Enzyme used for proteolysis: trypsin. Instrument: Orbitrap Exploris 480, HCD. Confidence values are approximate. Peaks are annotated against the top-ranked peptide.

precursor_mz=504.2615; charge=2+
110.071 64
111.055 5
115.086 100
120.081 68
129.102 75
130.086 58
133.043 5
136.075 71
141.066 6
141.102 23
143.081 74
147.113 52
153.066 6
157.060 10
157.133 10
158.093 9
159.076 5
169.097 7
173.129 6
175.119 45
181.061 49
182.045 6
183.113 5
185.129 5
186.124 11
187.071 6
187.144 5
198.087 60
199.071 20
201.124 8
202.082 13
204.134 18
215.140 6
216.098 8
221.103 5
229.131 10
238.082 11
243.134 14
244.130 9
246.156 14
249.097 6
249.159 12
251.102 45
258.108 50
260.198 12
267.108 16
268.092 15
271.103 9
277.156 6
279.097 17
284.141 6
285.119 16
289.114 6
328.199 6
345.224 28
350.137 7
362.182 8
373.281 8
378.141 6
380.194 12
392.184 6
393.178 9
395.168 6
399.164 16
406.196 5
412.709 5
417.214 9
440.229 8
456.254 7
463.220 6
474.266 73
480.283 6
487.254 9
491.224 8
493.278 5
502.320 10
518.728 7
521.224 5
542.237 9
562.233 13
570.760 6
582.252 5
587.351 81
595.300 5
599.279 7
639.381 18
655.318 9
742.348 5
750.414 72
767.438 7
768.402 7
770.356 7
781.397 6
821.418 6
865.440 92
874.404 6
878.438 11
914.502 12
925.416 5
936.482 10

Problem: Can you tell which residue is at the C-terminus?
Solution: It is arginine (R).

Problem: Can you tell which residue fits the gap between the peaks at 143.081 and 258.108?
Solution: A difference of 115.027 is observed; it matches aspartate (D), residue mass 115.027.

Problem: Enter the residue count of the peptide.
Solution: Length: 9 residues.

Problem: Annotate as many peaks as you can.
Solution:
175.119: y1 +R
246.156: y2 +A
345.224: y3 +V
474.266: y4 +E
587.351: y5 +L
750.414: y6 +Y
865.440: y7 +D
936.482: y8 +A
143.081: b2 +AA
258.108: b3 +D
158.093: y1-17
229.131: y2-17
328.199: y3-17
456.254: y4-18
115.086: a2
350.137: int ADY
392.184: int DYL
406.196: int YLE
463.220: int ADYL
521.224: int DYLE
136.075: immonium Y

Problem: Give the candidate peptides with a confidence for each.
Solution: AADYLEVAR
Conf.: very high

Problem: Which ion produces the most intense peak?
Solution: The ion observed at m/z 115.086 is a2. It represents the first 2 residues (AA), charge 1+, minus CO.